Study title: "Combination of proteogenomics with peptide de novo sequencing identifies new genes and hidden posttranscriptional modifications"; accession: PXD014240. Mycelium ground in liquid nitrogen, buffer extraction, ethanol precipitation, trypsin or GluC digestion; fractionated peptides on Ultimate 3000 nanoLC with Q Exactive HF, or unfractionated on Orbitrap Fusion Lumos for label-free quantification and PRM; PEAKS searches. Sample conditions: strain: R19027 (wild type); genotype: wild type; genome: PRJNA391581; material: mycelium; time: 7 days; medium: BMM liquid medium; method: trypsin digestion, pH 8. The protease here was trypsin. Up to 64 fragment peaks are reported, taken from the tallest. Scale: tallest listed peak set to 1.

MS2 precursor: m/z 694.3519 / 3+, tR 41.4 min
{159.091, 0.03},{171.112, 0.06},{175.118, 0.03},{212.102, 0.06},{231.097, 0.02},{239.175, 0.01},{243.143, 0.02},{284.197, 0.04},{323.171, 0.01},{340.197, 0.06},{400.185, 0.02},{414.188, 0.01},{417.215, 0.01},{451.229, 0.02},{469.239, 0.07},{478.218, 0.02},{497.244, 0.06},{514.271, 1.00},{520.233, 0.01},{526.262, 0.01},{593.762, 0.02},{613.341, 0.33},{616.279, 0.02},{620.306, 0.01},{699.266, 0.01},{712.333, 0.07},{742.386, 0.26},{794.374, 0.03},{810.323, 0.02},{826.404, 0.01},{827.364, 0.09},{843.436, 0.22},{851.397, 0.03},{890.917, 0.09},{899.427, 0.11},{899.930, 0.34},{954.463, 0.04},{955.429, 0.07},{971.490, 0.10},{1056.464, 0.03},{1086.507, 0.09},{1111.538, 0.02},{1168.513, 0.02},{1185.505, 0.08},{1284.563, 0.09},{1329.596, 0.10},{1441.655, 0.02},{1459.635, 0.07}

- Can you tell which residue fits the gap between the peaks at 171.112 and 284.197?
  The gap equals 113.085 and corresponds to leucine or isoleucine (L/I), which has a residue mass of 113.084.

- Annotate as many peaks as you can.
    175.118 y_1 +R
  417.215 y_3 +NQ
  514.271 y_4 +P
  613.341 y_5 +V
  742.386 y_6 +E
  843.436 y_7 +T
  971.490 y_8 +Q
  1086.507 y_9 +D
  899.427 y_15^2+
  171.112 b_2 +LG
  284.197 b_3 +I
  497.244 y_4-17
  826.404 y_7-17
  954.463 y_8-17
  890.917 y_15-17^2+
  212.102 PN internal
  231.097 TE internal
  243.143 NK internal
  340.197 PNK internal
  469.239 PNKE internal
  526.262 PNKEG internal
  159.091 imm. W

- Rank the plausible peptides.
  LGIPNKEGWDQTEVPNQR
ID confidence: firm, 99%
Competing matches: none in contention